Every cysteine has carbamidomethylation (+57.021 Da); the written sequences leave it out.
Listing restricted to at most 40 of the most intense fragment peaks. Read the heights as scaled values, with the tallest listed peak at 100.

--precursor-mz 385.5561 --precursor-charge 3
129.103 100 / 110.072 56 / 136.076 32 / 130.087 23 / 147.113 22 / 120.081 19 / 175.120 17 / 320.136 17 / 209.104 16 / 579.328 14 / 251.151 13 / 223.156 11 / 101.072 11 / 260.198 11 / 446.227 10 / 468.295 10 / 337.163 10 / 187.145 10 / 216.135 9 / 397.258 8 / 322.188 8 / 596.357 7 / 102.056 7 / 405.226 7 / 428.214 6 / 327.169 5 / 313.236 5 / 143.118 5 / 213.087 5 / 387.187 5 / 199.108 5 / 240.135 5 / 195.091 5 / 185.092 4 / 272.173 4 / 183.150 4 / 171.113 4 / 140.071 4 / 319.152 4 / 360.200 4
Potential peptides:
1. SKETIQAHIK - confident
Formula: C50H87N15O16
Calculated monoisotopic mass: 1153.6455 Da
Mass error: +0.8 ppm
Intensity explained: 62%
Bond coverage: 7 of 9
Source protein: aldehyde dehydrogenase (NAD(+)) (NCU08669, Q7S8W6)
Position in protein: 314-323
Measured neutral mass: 1153.646 Da
Fragment ions:
y1	147.11
y2	260.20
y3	397.26
y4	468.30
y5	596.36
b2	216.14
b4	446.23
y1-H2O	129.10
y1-NH3	130.09
y5-NH3	579.33
b2-NH3	199.11
b3-H2O	327.17
b4-H2O	428.21
internal AHI	322.19
internal QAH	337.16
imm(Q)	101.07
imm(E)	102.06
imm(H)	110.07

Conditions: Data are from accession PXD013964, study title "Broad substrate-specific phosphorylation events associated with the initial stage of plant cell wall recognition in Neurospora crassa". Taxonomy: Neurospora crassa. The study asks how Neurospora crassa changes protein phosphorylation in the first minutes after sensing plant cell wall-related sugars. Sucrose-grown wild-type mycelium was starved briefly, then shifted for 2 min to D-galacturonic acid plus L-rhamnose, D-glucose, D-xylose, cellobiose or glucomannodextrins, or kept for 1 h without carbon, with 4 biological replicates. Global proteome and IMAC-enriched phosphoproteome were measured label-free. Experimental condition: strain: FGSC 2489; genotype: wild type; medium: Vogel's salts, pre-grown on 2% sucrose; treatment: cellobiose; dose: 0.5%; time: 2 minute. Enzyme: trypsin. MS used: Q Exactive.